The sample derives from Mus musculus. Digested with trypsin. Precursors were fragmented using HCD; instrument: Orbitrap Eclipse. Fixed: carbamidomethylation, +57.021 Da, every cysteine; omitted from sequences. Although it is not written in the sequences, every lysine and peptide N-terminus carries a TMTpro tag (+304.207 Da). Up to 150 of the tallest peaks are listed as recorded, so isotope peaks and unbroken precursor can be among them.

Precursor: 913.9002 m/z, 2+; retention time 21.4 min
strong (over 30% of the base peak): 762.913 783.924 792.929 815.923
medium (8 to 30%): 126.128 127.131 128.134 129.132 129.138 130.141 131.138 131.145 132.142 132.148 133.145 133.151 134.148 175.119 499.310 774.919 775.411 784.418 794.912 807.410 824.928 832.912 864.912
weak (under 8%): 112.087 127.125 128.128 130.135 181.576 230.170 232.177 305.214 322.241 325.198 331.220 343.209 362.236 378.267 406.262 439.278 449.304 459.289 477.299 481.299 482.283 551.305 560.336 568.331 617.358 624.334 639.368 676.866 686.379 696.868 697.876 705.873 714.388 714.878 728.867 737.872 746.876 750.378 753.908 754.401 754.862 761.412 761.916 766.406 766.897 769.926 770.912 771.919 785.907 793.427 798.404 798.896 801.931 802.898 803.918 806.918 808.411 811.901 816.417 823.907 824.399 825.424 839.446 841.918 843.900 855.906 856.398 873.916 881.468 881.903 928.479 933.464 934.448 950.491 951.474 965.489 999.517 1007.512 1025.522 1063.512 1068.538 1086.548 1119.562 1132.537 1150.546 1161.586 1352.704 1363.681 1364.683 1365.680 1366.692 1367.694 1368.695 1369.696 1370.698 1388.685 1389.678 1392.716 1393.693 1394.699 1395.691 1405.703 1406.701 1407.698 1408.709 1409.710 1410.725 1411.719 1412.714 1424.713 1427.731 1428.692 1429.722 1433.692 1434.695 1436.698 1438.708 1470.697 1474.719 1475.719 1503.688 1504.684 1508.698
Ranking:
1) TAM[+15.9949]GS[+79.9663]NQAS[+79.9663]PARR: highly likely, 90%
Modified residues: oxidation on M3, phosphorylation on S5 and phosphorylation on S9; Chemical formula: C60[13C]7H118N22[15N]2O29P2S; Calculated mass: 1825.7868 Da; Error: -0.5 ppm; Intensity explained: 29%
Interpreted peaks: [(175.119, "y1"), (331.220, "y2"), (499.310, "y4"), (406.262, "b1"), (477.299, "b2"), (624.334, "b3"), (481.299, "y4-H2O"), (482.283, "y4-NH3"), (568.331, "y5-H3PO4"), (639.368, "y6-H3PO4"), (881.468, "y8-H3PO4"), (459.289, "b2-H2O"), (560.336, "b3-CH4SO"), (617.358, "b4-CH4SO"), (750.378, "b5-H3PO4"), (1063.512, "b8-H3PO4"), (378.267, "a1"), (449.304, "a2"), (864.912, "parent-H3PO4++"), (881.903, "parent-CH4SO++"), (112.087, "Imm-R-NH3"), (305.214, "cleaved tag"), (126.128, "tag reporter"), (127.125, "tag reporter"), (127.131, "tag reporter"), (128.128, "tag reporter"), (128.134, "tag reporter"), (129.132, "tag reporter"), (129.138, "tag reporter"), (130.135, "tag reporter"), (130.141, "tag reporter"), (131.138, "tag reporter"), (131.145, "tag reporter"), (132.142, "tag reporter"), (132.148, "tag reporter"), (133.145, "tag reporter"), (133.151, "tag reporter"), (134.148, "tag reporter")]